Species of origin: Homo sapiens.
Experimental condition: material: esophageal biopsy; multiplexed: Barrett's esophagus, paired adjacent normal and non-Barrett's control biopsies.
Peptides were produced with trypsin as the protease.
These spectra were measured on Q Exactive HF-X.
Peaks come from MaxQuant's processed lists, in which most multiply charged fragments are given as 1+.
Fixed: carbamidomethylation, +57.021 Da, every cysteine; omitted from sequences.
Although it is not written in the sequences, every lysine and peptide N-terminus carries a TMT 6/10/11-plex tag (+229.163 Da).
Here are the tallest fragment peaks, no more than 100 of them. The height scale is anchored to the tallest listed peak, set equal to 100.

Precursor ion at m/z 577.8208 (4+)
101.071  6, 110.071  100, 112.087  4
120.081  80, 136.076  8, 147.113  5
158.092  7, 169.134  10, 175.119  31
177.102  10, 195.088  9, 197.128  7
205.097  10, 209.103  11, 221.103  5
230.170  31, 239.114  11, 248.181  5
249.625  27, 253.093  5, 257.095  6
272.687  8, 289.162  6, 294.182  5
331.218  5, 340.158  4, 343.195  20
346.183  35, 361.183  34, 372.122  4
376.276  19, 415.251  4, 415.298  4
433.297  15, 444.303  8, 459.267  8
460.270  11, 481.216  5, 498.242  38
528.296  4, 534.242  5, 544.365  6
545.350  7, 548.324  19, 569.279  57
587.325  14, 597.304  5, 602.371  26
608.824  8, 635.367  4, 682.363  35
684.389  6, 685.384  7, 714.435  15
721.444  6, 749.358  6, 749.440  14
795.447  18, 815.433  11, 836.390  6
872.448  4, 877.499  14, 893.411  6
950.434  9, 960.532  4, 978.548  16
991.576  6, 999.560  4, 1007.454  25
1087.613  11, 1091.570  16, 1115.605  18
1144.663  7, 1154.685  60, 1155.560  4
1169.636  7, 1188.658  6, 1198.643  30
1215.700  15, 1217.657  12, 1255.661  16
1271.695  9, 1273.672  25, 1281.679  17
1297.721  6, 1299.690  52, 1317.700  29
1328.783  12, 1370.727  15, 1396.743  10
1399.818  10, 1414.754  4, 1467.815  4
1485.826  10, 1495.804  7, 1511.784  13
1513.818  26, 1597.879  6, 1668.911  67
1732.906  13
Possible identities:
#1 TITGFQTHTTPVLLAHGER | 99%
PTMs: only the fixed ones; Elemental formula: C100[13C]4H167N28[15N]O30; Theoretical neutral mass: 2307.2538 Da; Share of listed intensity explained: 56%; Bond coverage: 17 of 18; Protein: 26S proteasome non-ATPase regulatory subunit 2 (PSMD2, Q13200); Residues: 861-879; Measured neutral mass: 2307.254 Da; Order taken from the database: G17-E18
Peak annotations:
175.119 y1
361.183 y3
498.242 y4
249.625 y4++
569.279 y5
682.363 y6
795.447 y7
991.576 y9
331.218 b1
444.303 b2
545.350 b3
602.371 b4
749.440 b5
877.499 b6
978.548 b7
1115.605 b8
608.824 b9++
1317.700 b10
1414.754 b11
1513.818 b12
158.092 y1-NH3
481.216 y4-NH3
960.532 b7-H2O
1198.643 b9-H2O
1299.690 b10-H2O
1396.743 b11-H2O
1495.804 b12-H2O
721.444 a5
1087.613 a8
1485.826 a12
169.134 internal-PV-CO
177.102 internal-GF-CO
195.088 internal-HG
197.128 internal-PV
205.097 internal-GF
209.103 internal-AH
221.103 internal-TH-H2O
239.114 internal-TH
101.071 imm(Q)
110.071 imm(H)
112.087 imm(R-NH3)
120.081 imm(F)
230.170 cleaved tag